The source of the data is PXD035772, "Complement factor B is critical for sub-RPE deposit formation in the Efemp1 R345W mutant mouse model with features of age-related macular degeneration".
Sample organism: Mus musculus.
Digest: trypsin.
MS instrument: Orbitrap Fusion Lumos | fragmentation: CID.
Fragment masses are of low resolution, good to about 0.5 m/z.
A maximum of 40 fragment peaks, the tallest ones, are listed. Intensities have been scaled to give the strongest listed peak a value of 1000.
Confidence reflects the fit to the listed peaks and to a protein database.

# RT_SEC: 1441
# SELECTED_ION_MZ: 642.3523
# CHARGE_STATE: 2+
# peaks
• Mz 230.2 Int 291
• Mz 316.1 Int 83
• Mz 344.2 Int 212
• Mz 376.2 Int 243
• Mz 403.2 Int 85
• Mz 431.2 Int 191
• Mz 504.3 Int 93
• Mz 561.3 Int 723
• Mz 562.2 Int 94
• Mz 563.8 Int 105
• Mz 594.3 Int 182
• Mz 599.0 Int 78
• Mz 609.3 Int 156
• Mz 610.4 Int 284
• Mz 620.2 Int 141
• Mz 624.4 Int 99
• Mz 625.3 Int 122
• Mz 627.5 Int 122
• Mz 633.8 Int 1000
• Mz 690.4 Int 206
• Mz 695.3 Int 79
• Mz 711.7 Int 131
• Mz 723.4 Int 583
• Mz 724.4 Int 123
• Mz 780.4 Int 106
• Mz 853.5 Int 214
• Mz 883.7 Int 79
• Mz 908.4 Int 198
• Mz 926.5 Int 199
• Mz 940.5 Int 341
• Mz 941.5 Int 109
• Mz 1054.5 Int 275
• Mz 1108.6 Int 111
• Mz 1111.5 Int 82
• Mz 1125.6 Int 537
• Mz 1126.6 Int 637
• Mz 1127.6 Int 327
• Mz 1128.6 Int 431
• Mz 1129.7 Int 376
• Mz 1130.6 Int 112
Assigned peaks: 316.1 -> a1 | 344.2 -> b1 | 376.2 -> y1 | 403.2 -> a2 | 431.2 -> b2 | 504.3 -> y2 | 561.3 -> y3 | 562.2 -> y3 M+1 | 594.3 -> b3 | 633.8 -> precursor-H2O(2+) | 690.4 -> y4 | 695.3 -> a4 | 723.4 -> b4 | 724.4 -> b4 M+1 | 780.4 -> b5 | 853.5 -> y5 | 908.4 -> b6 | 940.5 -> y6 | 941.5 -> y6 M+1
Top candidate: (tmt)-NSYEGQK(tmt) 0.99
Mods: a TMT 6/10/11-plex tag on the N-terminus and a TMT 6/10/11-plex tag on K7 | Mass error: -1.8 ppm | Matched intensity: 51% | Protein match: Trimethyllysine dioxygenase, mitochondrial (Tmlhe, Q91ZE0) | Neutral mass: 1282.690 Da